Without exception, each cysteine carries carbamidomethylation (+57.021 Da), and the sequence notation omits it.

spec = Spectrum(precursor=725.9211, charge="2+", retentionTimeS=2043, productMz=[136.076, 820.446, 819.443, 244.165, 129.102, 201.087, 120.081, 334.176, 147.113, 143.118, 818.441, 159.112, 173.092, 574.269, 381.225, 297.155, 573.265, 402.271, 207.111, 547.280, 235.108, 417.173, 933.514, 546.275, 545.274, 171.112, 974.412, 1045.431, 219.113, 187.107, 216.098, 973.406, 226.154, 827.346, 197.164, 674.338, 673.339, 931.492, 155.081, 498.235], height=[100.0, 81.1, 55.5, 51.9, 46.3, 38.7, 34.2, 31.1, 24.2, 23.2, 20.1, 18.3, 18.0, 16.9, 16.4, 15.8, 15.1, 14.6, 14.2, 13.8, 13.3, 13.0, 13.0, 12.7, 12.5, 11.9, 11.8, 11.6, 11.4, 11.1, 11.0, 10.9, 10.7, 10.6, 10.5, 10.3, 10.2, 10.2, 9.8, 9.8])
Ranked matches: {"KLLYAFAEATVPK": "low"}
Peaks accounted for: 120.081 [imm(F)], 129.102 [y1-H2O], 136.076 [imm(Y)], 147.113 [y1], 226.154 [y2-H2O], 244.165 [y2], 933.514 [y9]

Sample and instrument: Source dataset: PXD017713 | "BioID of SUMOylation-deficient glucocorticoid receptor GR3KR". The sample material stems from Homo sapiens. Sample details: strain: Flp-In 293 T-REx; material: cells; genotype: BirA*-GR3KR SUMOylation-deficient glucocorticoid receptor (K277,293,703R), tetracycline-inducible; treatment: vehicle (ethanol); time: 6 h; extract: Strep-Tactin biotin pull-down. The digesting enzyme was trypsin. MS instrument: LTQ Orbitrap Elite | fragmentation: HCD.